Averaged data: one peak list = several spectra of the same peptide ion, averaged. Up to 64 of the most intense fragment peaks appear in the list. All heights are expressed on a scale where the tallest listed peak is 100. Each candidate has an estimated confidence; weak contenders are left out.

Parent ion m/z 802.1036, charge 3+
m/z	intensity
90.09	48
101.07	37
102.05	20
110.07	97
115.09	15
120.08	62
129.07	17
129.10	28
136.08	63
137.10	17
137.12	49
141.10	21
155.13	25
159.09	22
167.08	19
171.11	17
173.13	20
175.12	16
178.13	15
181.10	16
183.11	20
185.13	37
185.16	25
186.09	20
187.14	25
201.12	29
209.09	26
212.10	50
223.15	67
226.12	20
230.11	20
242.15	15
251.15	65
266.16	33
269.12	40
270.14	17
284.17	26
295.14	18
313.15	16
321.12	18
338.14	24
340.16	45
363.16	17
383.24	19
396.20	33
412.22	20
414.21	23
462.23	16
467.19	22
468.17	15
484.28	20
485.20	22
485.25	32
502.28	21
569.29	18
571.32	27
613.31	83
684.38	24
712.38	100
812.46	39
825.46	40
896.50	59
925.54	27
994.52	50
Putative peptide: HIYAQVIAPNGSEVLVAASTVEK[+8.0142] (confidence 99%)
Modified residues: a heavy SILAC label on K23; Elemental formula: C101[13C]6H174N26[15N]2O34; Calculated mass: 2403.2889 Da; Organism: Escherichia coli
Peak annotations:
* 155.13 = y1
* 284.17 = y2
* 383.24 = y3
* 484.28 = y4
* 571.32 = y5
* 812.46 = y8
* 925.54 = y9
* 251.15 = b2
* 414.21 = b3
* 485.25 = b4
* 613.31 = b5
* 712.38 = b6
* 825.46 = b7
* 896.50 = b8
* 137.12 = y1-H2O
* 266.16 = y2-H2O
* 396.20 = b3-H2O
* 223.15 = a2
* 684.38 = a6
* 171.11 = int. VA
* 173.13 = int. TV-CO
* 183.11 = int. TV-H2O
* 185.13 = int. IA
* 201.12 = int. TV
* 212.10 = int. PN
* 230.11 = int. AAS
* 242.15 = int. VAA
* 269.12 = int. PNG
* 340.16 = int. APNG
* 363.16 = int. YAQ
* 462.23 = int. YAQV
* 485.20 = int. PNGSE
* 101.07 = imm Q
* 102.05 = imm E
* 110.07 = imm H
* 136.08 = imm Y

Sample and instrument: The sample is from Escherichia coli. Tandem mass spectra were obtained by HCD.